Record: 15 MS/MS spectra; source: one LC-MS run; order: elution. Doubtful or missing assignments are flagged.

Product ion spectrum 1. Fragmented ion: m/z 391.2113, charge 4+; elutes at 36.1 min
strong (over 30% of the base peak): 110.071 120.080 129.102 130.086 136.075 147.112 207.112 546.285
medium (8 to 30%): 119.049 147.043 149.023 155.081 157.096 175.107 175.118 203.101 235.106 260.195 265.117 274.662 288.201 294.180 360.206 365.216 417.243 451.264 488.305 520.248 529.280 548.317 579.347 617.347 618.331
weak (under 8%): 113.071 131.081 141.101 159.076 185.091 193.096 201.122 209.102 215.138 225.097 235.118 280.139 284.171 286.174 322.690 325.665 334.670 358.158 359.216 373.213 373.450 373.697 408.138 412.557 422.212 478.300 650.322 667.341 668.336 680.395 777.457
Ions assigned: y1 at 175.118; y2 at 288.201; y3 at 451.264; y4 at 548.317; y4++ at 274.662; y6 at 777.457; y10++ at 618.331; y10+++ at 412.557; y13++++ at 373.450; a2 at 141.101; Imm-H at 110.071; Imm-Y at 136.075; y13++++ iso1 at 373.697
Best candidate: APGTPHSHTKPYIR - good
Modifications: none
Bonds covered: 7 of 13

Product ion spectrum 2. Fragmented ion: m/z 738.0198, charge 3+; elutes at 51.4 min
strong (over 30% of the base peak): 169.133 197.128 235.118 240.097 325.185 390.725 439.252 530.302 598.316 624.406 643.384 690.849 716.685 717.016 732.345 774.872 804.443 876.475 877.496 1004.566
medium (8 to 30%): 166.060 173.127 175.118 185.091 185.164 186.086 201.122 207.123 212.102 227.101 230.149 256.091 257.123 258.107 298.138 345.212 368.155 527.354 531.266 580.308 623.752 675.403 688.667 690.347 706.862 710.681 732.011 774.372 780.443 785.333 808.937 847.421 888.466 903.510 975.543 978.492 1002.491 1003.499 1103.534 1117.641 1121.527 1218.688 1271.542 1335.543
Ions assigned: y1 at 175.118; y5 at 530.302; y6 at 643.384; y7 at 780.443; y7++ at 390.725; y8 at 877.496; y8++ at 439.252; b12 at 1335.543; b14++ at 785.333; b2-CH4SO at 212.102; b11-H2O++ at 623.752; b12-CH4SO at 1271.542; precursor-CH4SO+++ at 716.685; precursor-H2O+++ at 732.011; precursor-NH3+++ at 732.345; precursor-CH4SO+++ iso1 at 717.016
Best candidate: QM(ox)ERDESVGESAPHIANIGR - good
Modifications: oxidation on M2
Bonds covered: 5 of 19

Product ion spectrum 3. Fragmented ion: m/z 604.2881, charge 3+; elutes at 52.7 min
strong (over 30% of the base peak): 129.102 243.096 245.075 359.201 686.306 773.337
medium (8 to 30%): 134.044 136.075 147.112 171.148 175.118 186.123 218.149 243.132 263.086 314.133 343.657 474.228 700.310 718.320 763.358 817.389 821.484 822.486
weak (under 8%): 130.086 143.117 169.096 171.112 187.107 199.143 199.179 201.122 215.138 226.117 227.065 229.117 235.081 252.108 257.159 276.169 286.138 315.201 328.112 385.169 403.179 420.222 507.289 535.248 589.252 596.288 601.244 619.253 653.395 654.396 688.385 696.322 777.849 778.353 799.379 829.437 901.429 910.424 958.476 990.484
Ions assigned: y1 at 175.118; y3 at 359.201; y4 at 474.228; y5 at 589.252; y6 at 686.306; y6++ at 343.657; y7 at 773.337; y8 at 901.429; y12++ at 696.322; y13++ at 777.849; b3 at 257.159; b4 at 420.222; b5 at 535.248; b7 at 763.358; b8 at 910.424; b13-NH3++ at 718.320; internal PDD at 328.112; Imm-Y at 136.075; y13++ iso1 at 778.353
Best candidate: AGKYDLDFKSPDDPSR - good
Modifications: none
Bonds covered: 11 of 15

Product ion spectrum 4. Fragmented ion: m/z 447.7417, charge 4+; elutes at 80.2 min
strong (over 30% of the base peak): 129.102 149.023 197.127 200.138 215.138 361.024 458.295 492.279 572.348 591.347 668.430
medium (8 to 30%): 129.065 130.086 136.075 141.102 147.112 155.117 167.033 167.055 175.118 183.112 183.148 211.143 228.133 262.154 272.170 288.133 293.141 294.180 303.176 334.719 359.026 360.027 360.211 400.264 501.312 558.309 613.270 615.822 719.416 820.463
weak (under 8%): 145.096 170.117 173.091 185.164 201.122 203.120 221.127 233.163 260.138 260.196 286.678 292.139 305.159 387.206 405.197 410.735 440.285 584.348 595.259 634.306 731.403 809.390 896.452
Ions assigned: y1 at 175.118; y2 at 272.170; y3 at 400.264; y4 at 501.312; y5 at 572.348; y5++ at 286.678; y6 at 719.416; y6++ at 360.211; y7 at 820.463; y7++ at 410.735; y14++++ at 387.206; a2 at 215.138; Imm-Y at 136.075
Best candidate: EIPGHTGYLTFATKPR - good
Modifications: none
Bonds covered: 8 of 15

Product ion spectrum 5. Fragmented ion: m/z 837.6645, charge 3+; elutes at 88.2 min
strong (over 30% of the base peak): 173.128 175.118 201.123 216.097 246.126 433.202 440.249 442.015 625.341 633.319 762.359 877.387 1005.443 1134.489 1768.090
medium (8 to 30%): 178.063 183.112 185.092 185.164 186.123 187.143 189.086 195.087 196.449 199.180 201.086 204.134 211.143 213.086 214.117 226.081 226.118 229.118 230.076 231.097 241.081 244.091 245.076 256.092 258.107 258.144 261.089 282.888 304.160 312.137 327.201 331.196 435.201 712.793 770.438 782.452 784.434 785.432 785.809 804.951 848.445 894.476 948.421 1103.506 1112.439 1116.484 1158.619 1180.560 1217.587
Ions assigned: y1 at 175.118; y2 at 304.160; y3 at 433.202; y5 at 633.319; y6 at 762.359; y7 at 877.387; y8 at 948.421; y9 at 1005.443; y10 at 1134.489; b2 at 201.123; y10-H2O at 1116.484; b2-H2O at 183.112; a2 at 173.128; internal GAD at 244.091; internal EGA at 258.107
Best candidate: SLLDDDDDEDDEEGADESLEER - good
Modifications: none
Bonds covered: 10 of 21

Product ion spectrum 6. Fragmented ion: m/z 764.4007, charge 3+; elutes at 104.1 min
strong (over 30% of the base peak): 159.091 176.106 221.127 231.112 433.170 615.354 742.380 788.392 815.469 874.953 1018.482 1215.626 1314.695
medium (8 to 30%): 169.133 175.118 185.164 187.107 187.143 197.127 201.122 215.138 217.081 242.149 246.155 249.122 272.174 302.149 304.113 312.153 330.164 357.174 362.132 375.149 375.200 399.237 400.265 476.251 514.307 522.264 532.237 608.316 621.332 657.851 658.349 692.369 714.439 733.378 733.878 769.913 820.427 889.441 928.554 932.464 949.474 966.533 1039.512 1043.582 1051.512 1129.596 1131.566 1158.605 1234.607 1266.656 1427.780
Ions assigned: y1 at 175.118; y3 at 400.265; y4 at 514.307; y5 at 615.354; y7 at 815.469; y8 at 928.554; y9 at 1043.582; y10 at 1158.605; y11 at 1215.626; y11++ at 608.316; y12 at 1314.695; y12++ at 657.851; y13 at 1427.780; b2 at 249.122; y7-H2O++ at 399.237; y14-NH3++ at 769.913; b2-H2O at 231.112; b3-H2O at 302.149; a2 at 221.127; internal STD at 304.113; internal TDI-H2O at 312.153; internal TDI at 330.164; internal DIQ at 357.174; internal ASTD at 375.149; y12++ iso1 at 658.349
Best candidate: FTASTDIQIVGDDLTVTNPKR - firm
Modifications: none
Bonds covered: 12 of 20

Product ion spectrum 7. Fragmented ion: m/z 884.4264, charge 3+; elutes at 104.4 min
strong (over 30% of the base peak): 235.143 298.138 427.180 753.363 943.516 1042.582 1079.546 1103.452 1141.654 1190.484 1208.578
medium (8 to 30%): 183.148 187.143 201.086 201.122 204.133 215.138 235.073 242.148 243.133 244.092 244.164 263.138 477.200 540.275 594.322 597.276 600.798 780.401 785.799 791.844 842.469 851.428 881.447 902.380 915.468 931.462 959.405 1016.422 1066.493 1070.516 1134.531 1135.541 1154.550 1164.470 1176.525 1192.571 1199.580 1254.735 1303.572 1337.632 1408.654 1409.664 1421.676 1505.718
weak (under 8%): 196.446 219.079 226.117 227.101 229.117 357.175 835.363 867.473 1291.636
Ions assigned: y5 at 597.276; y8 at 902.380; y9 at 959.405; y10 at 1016.422; y11 at 1103.452; y12 at 1190.484; y13 at 1303.572; b14 at 1192.571
Best candidate: RSGSVYGGAGGSGVRISSGGSSMSMFGR - good
Modifications: none
Bonds covered: 8 of 27
Likely also present: TGIDQLVVTPISQAQAK, charge 2, m/z 884.99; its peaks: y8 at 842.469; y9 at 943.516; y10 at 1042.582; y11 at 1141.654; y12 at 1254.735

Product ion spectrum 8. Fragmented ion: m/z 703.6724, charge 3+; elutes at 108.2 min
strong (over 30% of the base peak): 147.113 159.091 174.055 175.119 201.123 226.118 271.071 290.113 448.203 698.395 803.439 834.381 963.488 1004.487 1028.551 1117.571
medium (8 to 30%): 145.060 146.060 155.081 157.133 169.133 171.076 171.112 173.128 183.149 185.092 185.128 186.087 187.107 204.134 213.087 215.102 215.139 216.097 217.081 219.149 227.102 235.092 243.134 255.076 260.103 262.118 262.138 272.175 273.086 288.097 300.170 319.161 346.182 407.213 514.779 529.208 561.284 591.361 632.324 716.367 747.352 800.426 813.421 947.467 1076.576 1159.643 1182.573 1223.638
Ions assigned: y1 at 175.119; y7 at 698.395; y11 at 1182.573; b2 at 300.170; a2 at 272.175; Imm-W at 159.091
Best candidate: WIVPGGGMEPEEEPNVAAAR - tentative

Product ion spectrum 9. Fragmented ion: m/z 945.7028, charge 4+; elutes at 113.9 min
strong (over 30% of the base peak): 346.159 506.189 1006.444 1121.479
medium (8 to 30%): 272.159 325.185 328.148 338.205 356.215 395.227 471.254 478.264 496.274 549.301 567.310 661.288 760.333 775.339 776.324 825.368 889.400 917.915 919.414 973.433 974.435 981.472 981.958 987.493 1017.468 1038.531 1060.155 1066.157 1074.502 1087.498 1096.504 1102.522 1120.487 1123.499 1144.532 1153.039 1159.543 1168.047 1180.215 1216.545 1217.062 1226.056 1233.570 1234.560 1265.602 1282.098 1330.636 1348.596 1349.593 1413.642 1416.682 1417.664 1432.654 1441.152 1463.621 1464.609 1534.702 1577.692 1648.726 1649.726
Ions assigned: y3 at 346.159; y4 at 506.189; y8 at 919.414; y9 at 1006.444; y10 at 1120.487; y11 at 1233.570; y12 at 1348.596; y13 at 1463.621; y21++ at 1168.047; y23++ at 1282.098; y26++ at 1441.152; b3 at 356.215; b25++ at 1330.636; y3-H2O at 328.148; y11-NH3 at 1216.545; b3-H2O at 338.205; b4-H2O at 395.227; b5-H2O at 496.274; b6-H2O at 567.310; internal LGT at 272.159; y12 iso1 at 1349.593
Best candidate: EILGTAQSVGC(cam)TIDGRPPHDVIDDINSGKVEC(cam)PTE - good
Modifications: carbamidomethylation on C11 and carbamidomethylation on C32
Bonds covered: 12 of 34

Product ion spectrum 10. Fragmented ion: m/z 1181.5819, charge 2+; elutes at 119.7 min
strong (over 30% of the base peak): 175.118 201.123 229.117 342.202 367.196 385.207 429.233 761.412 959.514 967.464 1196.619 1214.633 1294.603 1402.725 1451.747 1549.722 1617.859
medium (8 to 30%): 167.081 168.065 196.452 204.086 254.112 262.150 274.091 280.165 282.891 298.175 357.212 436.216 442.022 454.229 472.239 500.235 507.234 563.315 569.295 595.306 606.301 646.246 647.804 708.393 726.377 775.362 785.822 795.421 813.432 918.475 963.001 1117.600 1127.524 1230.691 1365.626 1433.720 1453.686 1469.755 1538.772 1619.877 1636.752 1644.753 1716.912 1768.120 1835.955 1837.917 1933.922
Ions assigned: y1 at 175.118; y2 at 262.150; y5 at 507.234; y6 at 606.301; y11 at 1117.600; y12 at 1230.691; y14 at 1402.725; y16 at 1617.859; y17 at 1716.912; b6 at 646.246; b18-H2O at 1837.917
Best candidate: AMQDAEVSKGDIGEVLLVGGMSR - good
Modifications: none
Bonds covered: 9 of 22

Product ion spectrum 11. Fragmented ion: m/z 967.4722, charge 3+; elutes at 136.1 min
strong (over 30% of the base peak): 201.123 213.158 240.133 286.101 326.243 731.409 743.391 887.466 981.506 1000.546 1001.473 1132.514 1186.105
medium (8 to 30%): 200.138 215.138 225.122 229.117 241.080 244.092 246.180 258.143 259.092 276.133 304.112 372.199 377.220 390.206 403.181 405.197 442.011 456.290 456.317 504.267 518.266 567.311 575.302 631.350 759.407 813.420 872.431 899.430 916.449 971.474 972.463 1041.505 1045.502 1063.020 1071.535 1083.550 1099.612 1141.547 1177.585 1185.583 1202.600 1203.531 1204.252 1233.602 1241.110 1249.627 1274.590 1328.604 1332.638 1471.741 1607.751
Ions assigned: y3 at 390.206; y4 at 518.266; y5 at 631.350; y6 at 759.407; y7 at 887.466; y8 at 1000.546; y9 at 1099.612; y12 at 1471.741; y18++ at 1071.535; y20++ at 1185.583; y21++ at 1249.627; b3 at 304.112; b4 at 403.181; y3-H2O at 372.199; y18-NH3++ at 1063.020; y21-NH3++ at 1241.110; b3-H2O at 286.101
Best candidate: SSEVQDLQDEVAKENEVLQQLQSQR - good
Modifications: none
Bonds covered: 12 of 24

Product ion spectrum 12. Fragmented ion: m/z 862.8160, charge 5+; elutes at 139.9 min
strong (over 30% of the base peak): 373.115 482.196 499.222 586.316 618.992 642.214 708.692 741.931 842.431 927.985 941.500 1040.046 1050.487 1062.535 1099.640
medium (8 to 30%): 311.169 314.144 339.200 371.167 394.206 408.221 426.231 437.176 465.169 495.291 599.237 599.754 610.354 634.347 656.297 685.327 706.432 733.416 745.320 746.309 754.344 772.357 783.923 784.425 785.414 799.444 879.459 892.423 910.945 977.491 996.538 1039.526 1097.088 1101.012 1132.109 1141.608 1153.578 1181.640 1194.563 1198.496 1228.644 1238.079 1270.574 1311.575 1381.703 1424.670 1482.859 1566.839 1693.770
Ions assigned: y5 at 634.347; y6 at 733.416; y10 at 1099.640; y14 at 1482.859; y14++ at 741.931; y15++ at 799.444; y16++ at 879.459; y17++ at 927.985; y17+++ at 618.992; y20++ at 1062.535; y20+++ at 708.692; b7-NH3 at 599.237; b8-H2O at 745.320; b8-NH3 at 746.309; internal GGQA at 314.144; internal DPC(cam) at 373.115; internal PGDPC(cam)D at 642.214
Best candidate: SNTGGQAFPQC(cam)VFDHWQILPGDPC(cam)DPASKPGIVVTETRK - tentative

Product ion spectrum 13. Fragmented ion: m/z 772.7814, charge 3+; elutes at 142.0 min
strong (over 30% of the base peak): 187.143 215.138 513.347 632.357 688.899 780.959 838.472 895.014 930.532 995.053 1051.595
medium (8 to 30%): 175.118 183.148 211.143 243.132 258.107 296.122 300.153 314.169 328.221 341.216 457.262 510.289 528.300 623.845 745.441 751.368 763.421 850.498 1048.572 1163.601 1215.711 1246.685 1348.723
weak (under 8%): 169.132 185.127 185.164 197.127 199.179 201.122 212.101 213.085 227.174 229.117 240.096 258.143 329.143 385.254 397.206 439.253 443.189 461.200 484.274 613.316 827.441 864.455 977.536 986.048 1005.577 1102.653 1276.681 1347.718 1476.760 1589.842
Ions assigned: y1 at 175.118; y3 at 385.254; y4 at 513.347; y11++ at 632.357; y12++ at 688.899; y13++ at 745.441; y14++ at 780.959; y15++ at 838.472; y16++ at 895.014; y17++ at 930.532; y18++ at 995.053; y19++ at 1051.595; b2 at 215.138; b3 at 328.221; b4 at 457.262; b5 at 528.300; b8 at 827.441; y11-NH3 at 1246.685; y11-NH3++ at 623.845; y18-H2O++ at 986.048; b2-H2O at 197.127; b4-H2O at 439.253; b5-H2O at 510.289; a2 at 187.143; internal LP-CO at 183.148; internal AL at 185.127; internal LL-CO at 199.179; internal LD-CO at 201.122; internal LP at 211.143; internal LL at 227.174; internal LD at 229.117; internal LE at 243.132; internal ALD at 300.153; internal LEA at 314.169
Best candidate: TLLEALDAILPPSRPTDKPLR - firm
Modifications: none
Bonds covered: 12 of 20

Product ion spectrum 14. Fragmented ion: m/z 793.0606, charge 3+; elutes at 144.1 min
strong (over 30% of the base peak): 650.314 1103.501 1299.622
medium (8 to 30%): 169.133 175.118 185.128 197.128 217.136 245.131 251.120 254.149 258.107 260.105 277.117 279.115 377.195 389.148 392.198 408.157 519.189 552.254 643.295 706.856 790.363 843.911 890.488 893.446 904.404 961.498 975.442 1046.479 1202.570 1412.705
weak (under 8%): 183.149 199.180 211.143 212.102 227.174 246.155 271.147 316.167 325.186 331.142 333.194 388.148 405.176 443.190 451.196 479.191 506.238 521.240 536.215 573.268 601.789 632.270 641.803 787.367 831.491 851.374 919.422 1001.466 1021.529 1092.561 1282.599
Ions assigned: y1 at 175.118; y3 at 377.195; y4 at 506.238; y5 at 643.295; y6 at 790.363; y7 at 904.404; y8 at 975.442; y9 at 1046.479; y10 at 1103.501; y10++ at 552.254; y11 at 1202.570; y11++ at 601.789; y12 at 1299.622; y12++ at 650.314; y13 at 1412.705; y13++ at 706.856; b2 at 185.128; b3 at 316.167; b5 at 573.268; b7 at 851.374; y12-NH3 at 1282.599; y12-NH3++ at 641.803; y16-H2O++ at 893.446; internal PV-CO at 169.133; internal LP-CO at 183.149; internal PV at 197.128; internal IL-CO at 199.180; internal LP at 211.143; internal MI-CO at 217.136; internal IL at 227.174; internal MI at 245.131; internal FM-CO at 251.120; internal PVG at 254.149; internal QE at 258.107; internal MQ at 260.105; internal EF at 277.117; internal FM at 279.115; internal PVGA at 325.186; internal AMQ at 331.142; internal MQE at 389.148; internal FMI at 392.198; internal QEF at 405.176; internal EFM at 408.157; internal EFMI at 521.240; internal MQEF at 536.215
Best candidate: LAMQEFMILPVGAANFHEAMR with an M+1 precursor - good
Modifications: none
Bonds covered: 16 of 20

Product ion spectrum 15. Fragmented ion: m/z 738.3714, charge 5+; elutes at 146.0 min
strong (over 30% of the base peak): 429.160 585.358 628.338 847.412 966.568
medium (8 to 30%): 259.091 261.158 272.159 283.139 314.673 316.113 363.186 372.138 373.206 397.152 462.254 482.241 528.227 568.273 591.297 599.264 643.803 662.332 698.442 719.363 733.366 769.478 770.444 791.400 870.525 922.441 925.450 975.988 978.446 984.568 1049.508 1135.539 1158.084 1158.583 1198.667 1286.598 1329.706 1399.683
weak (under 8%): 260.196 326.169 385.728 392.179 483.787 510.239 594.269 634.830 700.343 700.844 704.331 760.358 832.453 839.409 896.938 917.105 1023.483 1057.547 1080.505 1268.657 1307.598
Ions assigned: y3 at 363.186; y4 at 462.254; y5 at 591.297; y6 at 662.332; y7 at 733.366; y8 at 847.412; y9 at 978.446; b10++ at 594.269; b11 at 1286.598; b11++ at 643.803; b12 at 1399.683; b12++ at 700.343; b20++ at 1158.084; b12++ iso1 at 700.844; b20++ iso1 at 1158.583
Best candidate: MLNEDELRDAVLLVFANKQDLPNAMNAAEVTDK - good
Modifications: none
Bonds covered: 11 of 32

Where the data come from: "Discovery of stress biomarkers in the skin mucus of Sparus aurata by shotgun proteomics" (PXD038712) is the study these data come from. The sample material stems from Sparus aurata. The digesting enzyme was trypsin. Instrument | Q Exactive.